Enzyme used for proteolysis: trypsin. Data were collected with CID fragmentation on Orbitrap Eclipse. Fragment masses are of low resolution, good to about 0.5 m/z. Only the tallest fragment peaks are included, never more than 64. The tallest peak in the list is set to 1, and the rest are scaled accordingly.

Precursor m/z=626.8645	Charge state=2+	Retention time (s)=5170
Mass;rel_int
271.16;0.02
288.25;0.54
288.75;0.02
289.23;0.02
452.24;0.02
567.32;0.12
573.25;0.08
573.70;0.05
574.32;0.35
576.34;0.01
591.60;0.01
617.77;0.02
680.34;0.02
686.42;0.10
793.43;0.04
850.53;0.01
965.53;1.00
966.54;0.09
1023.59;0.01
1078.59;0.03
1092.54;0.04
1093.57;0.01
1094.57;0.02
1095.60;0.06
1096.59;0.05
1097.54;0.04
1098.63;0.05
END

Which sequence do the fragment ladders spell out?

The precursor ion (m/z 626.8645, charge 2+) has a neutral mass of 1251.714 Da.

Reading the y ions from the C-terminus, with water plus a proton (19.018) as the start:
y2 288.25: +269.23 = a gap that fits L/I + R (order open)
y? 573.25: +285.00 = a gap that fits E + R, or V + W (order open)
y? 686.42: +113.17 = L/I
The whole peptide (MH+) lies 566.30 above the last y ion, matching a gap that fits D + F, or D + M(+15.99), or M + M, or V + Y, after taking off the terminal +304.21 (order open)

b series | from N-terminus | start H+ (1.007):
b1 452.24: +451.23 = F with the terminal +304.21
b2 567.32: +115.08 = D
b3 680.34: +113.02 = L/I
b4 793.43: +113.09 = L/I
b5 850.53: +57.10 = G
b6 965.53: +115.00 = D
b7 1078.59: +113.06 = L/I
Difference between MH+ less water and the last b ion: 156.12 = R

It matches (+304.21)-FDIIGDIR, which is 1251.715 Da by calculation. Note that the steps do not separate L from I.

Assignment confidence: 0.99
Identified fragments:
y2-NH3: 271.16
y2: 288.25
b1: 452.24
b2: 567.32
y5: 573.25
precursor-H2O++: 617.77
b3: 680.34
y6: 686.42
b4: 793.43
b5: 850.53
b6: 965.53
b6 isotope: 966.54
b7: 1078.59